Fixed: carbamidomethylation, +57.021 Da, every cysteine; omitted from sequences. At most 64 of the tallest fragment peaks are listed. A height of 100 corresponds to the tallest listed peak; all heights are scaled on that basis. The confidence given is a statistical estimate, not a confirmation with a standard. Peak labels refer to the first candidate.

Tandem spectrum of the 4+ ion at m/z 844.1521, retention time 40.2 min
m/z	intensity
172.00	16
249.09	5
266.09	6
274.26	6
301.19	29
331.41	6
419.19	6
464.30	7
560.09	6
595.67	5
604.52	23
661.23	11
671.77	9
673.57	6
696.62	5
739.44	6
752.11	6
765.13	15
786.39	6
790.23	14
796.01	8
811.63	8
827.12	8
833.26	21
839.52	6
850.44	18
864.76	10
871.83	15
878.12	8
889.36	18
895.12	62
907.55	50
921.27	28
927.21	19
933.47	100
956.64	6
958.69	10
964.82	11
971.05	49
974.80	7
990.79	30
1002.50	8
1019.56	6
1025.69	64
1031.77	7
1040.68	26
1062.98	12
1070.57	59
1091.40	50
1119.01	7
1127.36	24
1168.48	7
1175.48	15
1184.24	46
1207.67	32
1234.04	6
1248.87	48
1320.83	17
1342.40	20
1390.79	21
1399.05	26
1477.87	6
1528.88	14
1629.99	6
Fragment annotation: 274.26 (y2), 331.41 (y3), 907.55 (y9), 1070.57 (y10), 1207.67 (y11), 604.52 (y11++), 1320.83 (y12), 661.23 (y12++), 696.62 (y13++), 1528.88 (y14), 765.13 (y14++), 1629.99 (y15), 1040.68 (y19++), 1091.40 (y20++), 1184.24 (y22++), 1248.87 (y23++), 895.12 (y24+++), 1399.05 (y25++), 933.47 (y25+++), 971.05 (y26+++), 172.00 (b2), 301.19 (b3), 464.30 (b4), 1234.04 (b21++), 1031.77 (y19-H2O++), 850.44 (y8 or a7), 1175.48 (b10-H2O or y22-H2O++)
Ranking:
  NGEYLDWEDATTHVLTHALHYGSGVFEGVR [secure]
Cleavages seen: 18 of 29; Order not shown by the fragments: N1-G2, D9-A10, T12-L15, G22-E27, V29-R30

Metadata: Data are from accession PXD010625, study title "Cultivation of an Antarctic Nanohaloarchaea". The study cultivates the Antarctic nanohaloarchaeon Candidatus Nanohaloarchaeum antarcticus and shows it depends on the haloarchaeal host Halorubrum lacusprofundi. Proteomics of an enrichment co-culture rich in the nanohaloarchaeon assessed its metabolic pathways and the very large SPEARE protein. Protein from one culture was separated by gel electrophoresis into molecular-weight slices, and each slice was analysed. Sample conditions: run type: fraction series; organism: Candidatus Nanohaloarchaeum antarcticus with Halorubrum lacusprofundi (enrichment co-culture); material: cells (whole cell protein extract); extract: SDS-PAGE gel slice, in-gel trypsin digest; fraction: gel slice below 52 kDa. Digestion protease: trypsin. Recorded on Orbitrap Fusion Lumos. Low-resolution MS/MS; allow 0.5 m/z on fragment masses.